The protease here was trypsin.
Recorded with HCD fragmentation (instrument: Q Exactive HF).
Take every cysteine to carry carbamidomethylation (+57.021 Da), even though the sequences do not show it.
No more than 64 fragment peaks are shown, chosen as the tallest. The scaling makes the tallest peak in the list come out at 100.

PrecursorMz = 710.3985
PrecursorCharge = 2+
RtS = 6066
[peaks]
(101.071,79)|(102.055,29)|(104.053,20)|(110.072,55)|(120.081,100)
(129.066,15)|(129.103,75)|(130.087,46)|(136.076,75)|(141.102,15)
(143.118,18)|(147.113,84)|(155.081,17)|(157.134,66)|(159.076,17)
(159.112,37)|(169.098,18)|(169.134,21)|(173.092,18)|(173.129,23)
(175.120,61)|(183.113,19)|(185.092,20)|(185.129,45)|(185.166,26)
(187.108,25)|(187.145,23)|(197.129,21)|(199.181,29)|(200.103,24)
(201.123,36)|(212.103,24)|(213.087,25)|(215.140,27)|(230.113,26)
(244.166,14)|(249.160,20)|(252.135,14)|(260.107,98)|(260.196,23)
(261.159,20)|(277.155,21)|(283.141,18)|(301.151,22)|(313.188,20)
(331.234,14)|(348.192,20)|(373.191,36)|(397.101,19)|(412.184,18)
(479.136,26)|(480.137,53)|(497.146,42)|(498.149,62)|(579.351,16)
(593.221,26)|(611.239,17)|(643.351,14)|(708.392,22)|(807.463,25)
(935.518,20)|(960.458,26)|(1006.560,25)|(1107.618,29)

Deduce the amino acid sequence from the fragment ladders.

The precursor sits at m/z 710.3985 with charge 2+, so the neutral mass is 1418.782 Da.

Start at 19.018 (water plus a proton) and follow the y series from the C-terminus:
y1 147.113: +128.095 = K
y2 260.196: +113.083 = L/I
y3 331.234: +71.038 = A
y5 579.351: +248.117 = possibly F + T (order not shown)
y6 708.392: +129.041 = E
y7 807.463: +99.071 = V
y8 935.518: +128.055 = Q
y9 1006.560: +71.042 = A
From the final y ion to the full peptide (MH+): 413.23 = an unresolved gap

b ions read from the N-terminal end; the starting point is a proton (1.007):
b2 185.129: +184.122 = possibly A + L/I (order not shown)
b3 313.188: +128.059 = Q

From b 313.188, y 1006.560 and the neutral mass: 101.05 = T

Sequence with mass gaps: [184.122]QTAQVE[248.117]ALK. L stands for leucine or isoleucine, which have the same mass.

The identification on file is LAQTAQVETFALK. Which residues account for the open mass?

LA weighs 184.121, for the gap of 184.122.
TF weighs 248.116, for the gap of 248.117.
Total: 1418.777 Da calculated, 1418.782 Da from the precursor.

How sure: very high, 99%
Labelled peaks:
y1+	147.113
y2+	260.196
y3+	331.234
y5+	579.351
y6+	708.392
y7+	807.463
y8+	935.518
y9+	1006.560
b2+	185.129
b3+	313.188
y1-H2O+	129.103
y1-NH3+	130.087
a2+	157.134
internal AQT-H2O	283.141
internal AQT	301.151
immonium Q	101.071
immonium E	102.055
immonium F	120.081